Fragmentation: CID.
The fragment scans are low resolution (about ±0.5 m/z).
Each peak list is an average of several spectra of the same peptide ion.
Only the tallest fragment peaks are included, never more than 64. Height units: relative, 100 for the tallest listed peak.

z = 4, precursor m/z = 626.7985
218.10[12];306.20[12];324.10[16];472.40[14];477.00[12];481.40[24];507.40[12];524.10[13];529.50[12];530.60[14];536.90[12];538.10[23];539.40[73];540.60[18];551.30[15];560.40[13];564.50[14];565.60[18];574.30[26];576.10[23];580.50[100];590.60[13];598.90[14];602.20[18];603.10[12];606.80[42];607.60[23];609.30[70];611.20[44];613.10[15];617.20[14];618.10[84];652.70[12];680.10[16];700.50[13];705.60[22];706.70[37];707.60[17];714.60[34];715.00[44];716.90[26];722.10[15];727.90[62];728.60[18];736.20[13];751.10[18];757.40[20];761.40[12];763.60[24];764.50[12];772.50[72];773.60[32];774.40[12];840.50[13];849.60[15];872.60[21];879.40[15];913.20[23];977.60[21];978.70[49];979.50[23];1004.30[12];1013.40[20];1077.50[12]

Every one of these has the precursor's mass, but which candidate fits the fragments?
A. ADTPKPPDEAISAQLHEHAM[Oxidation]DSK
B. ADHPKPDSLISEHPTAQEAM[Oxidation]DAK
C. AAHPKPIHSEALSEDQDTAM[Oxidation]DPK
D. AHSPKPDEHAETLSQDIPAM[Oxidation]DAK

Chosen: B (ADHPKPDSLISEHPTAQEAM[Oxidation]DAK).

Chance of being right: 99%
Peak annotations: y2 (218.10), b3-H2O (306.20), b3 (324.10), b9^2+ (481.40), y10^2+ (539.40), y5 (551.30), b17^3+ (609.30), y6 (680.10), b13^2+ (714.60), y20^3+ (727.90), b7 (761.40), y14^2+ (772.50), y16^2+ (872.60), y8 (879.40), b17^2+ (913.20), b18^2+ (977.60), y18^2+ (978.70), y10 (1077.50)